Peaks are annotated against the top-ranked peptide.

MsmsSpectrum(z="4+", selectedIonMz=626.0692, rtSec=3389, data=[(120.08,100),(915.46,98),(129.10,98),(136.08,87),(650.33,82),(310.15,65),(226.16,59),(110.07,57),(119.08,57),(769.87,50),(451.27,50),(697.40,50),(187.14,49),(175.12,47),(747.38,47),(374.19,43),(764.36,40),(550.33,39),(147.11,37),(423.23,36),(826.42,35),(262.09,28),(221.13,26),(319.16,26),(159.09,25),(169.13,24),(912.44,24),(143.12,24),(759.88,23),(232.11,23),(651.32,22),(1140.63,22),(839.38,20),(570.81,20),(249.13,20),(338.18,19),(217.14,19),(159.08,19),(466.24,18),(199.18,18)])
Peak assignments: 120.08 = imm. F; 915.46 = y8; 136.08 = imm. Y; 650.33 = y5; 310.15 = b3; 226.16 = internal-PK; 110.07 = imm. H; 175.12 = y1; 747.38 = y6; 374.19 = y6^2+; 423.23 = b4; 1140.63 = y10; 570.81 = y10^2+; 466.24 = y3
Proposed peptide: ATHIPNSGSFTFTPKPAPPSYQR (90%)
Modified residues: none
Chemical formula: C114H169N31O33
Precursor mass error: -0.9 ppm
Intensity explained: 47%
Bond coverage: 8 of 22
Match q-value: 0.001
Termini: one end was not made by the enzyme

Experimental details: Taxonomy: Homo sapiens. Sample details: material: urine; method: Orbitrap Exploris 480, FAIMS 3 compensation voltages, 180 min gradient. Proteolysis: trypsin. The data were collected using HCD fragmentation.